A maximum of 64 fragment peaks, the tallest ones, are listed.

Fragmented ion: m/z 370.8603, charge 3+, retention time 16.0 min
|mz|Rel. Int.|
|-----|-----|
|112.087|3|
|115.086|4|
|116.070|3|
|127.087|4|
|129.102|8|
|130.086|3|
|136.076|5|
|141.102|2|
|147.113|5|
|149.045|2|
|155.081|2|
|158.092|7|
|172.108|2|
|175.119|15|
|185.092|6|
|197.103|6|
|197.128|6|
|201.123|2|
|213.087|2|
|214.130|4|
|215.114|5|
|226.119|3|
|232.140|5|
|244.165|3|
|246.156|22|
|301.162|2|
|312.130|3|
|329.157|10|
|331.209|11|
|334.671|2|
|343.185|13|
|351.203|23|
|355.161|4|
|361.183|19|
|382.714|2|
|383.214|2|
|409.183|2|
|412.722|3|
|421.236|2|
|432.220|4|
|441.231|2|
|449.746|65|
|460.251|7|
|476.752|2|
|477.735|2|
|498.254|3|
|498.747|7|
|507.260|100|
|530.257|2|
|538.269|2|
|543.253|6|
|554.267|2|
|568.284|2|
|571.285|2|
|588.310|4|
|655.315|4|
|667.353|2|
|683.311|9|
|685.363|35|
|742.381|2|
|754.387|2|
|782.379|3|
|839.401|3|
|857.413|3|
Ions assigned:
- 175.119: y(1) +R
- 232.140: y(2) +G
- 331.209: y(3) +V
- 460.251: y(4) +E
- 588.310: y(5) +Q
- 685.363: y(6) +P
- 343.185: y(6)^2
- 421.236: y(7)^2 +R
- 449.746: y(8)^2 +G
- 507.260: y(9)^2 +D
- 213.087: b(2) +PD
- 158.092: y(1)-NH3
- 214.130: y(2)-H2O
- 215.114: y(2)-NH3
- 571.285: y(5)-NH3
- 667.353: y(6)-H2O
- 334.671: y(6)-NH3^2
- 412.722: y(7)-NH3^2
- 441.231: y(8)-NH3^2
- 498.254: y(9)-H2O^2
- 498.747: y(9)-NH3^2
- 409.183: b(4)-NH3
- 185.092: a(2)
- 226.119: internal PQ
- 329.157: internal DGR
- 355.161: internal PQE
- 112.087: R-NH3 immonium
Ranked matches:
#1 PDGRPQEVGR, probability 0.99
Calculated monoisotopic mass: 1109.5578 Da; Matched intensity: 65%; Bonds covered: 9 of 9; Protein: Integrin alpha-5 (ITGA5, P08648); Location: 355-364

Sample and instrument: The material is from Homo sapiens. Sample details: clinical group: histologically normal; time: adult; material: prostate; extract: basic reversed-phase peptide fractionation; method: basic reversed-phase fractionation, LTQ Orbitrap Elite; fraction: 10. Fragmentation mode: HCD.